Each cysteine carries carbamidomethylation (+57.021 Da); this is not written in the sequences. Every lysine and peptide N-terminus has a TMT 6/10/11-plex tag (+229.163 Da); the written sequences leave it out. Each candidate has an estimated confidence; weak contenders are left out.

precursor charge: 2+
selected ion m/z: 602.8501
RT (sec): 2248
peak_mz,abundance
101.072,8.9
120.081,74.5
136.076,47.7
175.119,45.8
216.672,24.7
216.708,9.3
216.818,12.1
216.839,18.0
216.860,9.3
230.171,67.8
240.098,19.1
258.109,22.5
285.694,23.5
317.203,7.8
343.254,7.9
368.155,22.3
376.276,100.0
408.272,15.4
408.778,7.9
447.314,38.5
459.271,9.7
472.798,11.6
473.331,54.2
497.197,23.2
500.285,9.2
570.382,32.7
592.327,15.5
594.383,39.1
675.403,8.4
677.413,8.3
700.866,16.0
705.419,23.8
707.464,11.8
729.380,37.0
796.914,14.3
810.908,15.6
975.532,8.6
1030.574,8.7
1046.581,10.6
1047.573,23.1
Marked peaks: 175.119 [y1 +R] | 500.285 [y4 +PVE] | 317.203 [b1 +S] | 592.327 [b3 +FQ] | 705.419 [b4 +L] | 1030.574 [b7 +PVE] | 101.072 [imm(Q)] | 120.081 [imm(F)] | 230.171 [tag ion]
ID: SFQLPVER (secure)
Chemical formula: C52[13C]4H90N13[15N]O15 | Precursor mass error: +3.5 ppm | Share of listed intensity explained: 27% | Precursor neutral mass: 1203.686 Da | Order taken from the database: F2-Q3, P5-E7

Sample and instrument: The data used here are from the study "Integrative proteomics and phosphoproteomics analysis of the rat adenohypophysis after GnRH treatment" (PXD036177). Organism(s): Rattus norvegicus. Sample conditions: material: adenohypophysis; multiplexed conditions: negative control and GnRH (gonadorelin) treated. Digestion was done with trypsin. Which instrument and fragmentation? Q Exactive HF and HCD.